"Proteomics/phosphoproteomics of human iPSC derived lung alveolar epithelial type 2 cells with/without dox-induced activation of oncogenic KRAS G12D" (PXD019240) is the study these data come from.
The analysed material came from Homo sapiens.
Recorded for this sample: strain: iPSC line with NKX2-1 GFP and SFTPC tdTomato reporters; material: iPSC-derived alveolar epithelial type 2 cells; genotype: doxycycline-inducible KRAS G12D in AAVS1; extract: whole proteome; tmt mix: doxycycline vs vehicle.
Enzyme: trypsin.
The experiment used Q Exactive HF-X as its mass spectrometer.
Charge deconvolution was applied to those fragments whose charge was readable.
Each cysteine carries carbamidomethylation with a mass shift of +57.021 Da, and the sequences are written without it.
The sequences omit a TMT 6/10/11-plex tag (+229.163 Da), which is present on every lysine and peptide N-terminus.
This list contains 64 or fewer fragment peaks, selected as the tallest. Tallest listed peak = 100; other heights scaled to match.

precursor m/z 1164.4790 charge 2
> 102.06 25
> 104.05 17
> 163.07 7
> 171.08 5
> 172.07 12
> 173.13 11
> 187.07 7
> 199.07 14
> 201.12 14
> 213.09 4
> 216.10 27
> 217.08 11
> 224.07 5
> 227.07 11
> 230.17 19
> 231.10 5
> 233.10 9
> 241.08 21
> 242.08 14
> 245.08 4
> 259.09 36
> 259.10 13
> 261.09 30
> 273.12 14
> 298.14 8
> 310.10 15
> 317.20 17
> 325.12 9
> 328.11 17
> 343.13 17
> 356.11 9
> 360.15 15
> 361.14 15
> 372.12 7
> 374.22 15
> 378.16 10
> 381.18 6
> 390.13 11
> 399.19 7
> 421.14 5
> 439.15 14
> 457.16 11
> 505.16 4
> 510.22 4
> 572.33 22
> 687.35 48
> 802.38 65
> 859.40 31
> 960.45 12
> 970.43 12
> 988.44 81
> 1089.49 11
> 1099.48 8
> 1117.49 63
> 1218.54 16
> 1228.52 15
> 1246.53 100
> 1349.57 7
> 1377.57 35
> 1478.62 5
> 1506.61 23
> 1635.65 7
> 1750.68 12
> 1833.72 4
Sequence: SGPTDDGEEEMEEDTVTNGS
Probability correct: 99%
Alternative assignments: none
Modified residues: only the fixed ones
Precursor mass error: +0.0 ppm
Bond coverage: 15 of 19
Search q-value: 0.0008
Protein match: U2 small nuclear ribonucleoprotein A' (SNRPA1, P09661)
Species: Homo sapiens
Residues the ladder does not order: P3-T4, T15-V16, T17-N18, G19-S20
Peak assignments:
| m/z | ion |
|---|---|
| 1246.53 | b10 |
| 988.44 | b8 |
| 802.38 | b6 |
| 1117.49 | b9 |
| 687.35 | b5 |
| 259.09 | int. EE |
| 1377.57 | b11 |
| 859.40 | b7 |
| 261.09 | int. EM |
| 216.10 | int. TN |
| 102.06 | imm. E |
| 1506.61 | b12 |
| 572.33 | b4 |
| 241.08 | int. EE-H2O |
| 230.17 | tag ion |
| 104.05 | imm. M |
| 317.20 | b1 |
| 1218.54 | a10 |
| 361.14 | y4-NH3 |
| 1228.52 | b10-H2O |
| 374.22 | b2 |
| 360.15 | y4-H2O |
| 199.07 | int. TD-H2O |
| 201.12 | int. TV |
| 273.12 | int. TNG |
| 259.10 | y3-H2O |
| 1750.68 | b14 |
| 970.43 | b8-H2O |
| 172.07 | int. NG |
| 960.45 | a8 |
| 217.08 | int. TD |
| 390.13 | int. EEM |
| 173.13 | int. TV-CO |
| 227.07 | int. ED-H2O |
| 1089.49 | a9 |
| 378.16 | y4 |
| 233.10 | int. EM-CO |
| 1099.48 | b9-H2O |
| 1349.57 | a11 |
| 1635.65 | b13 |
| 163.07 | y2 |
| 187.07 | int. GE |
| 372.12 | int. EEM-H2O |
| 1478.62 | a12 |
| 231.10 | int. EE-CO |
| 505.16 | int. MEED |
| 245.08 | int. ED |
| 1833.72 | b15-H2O |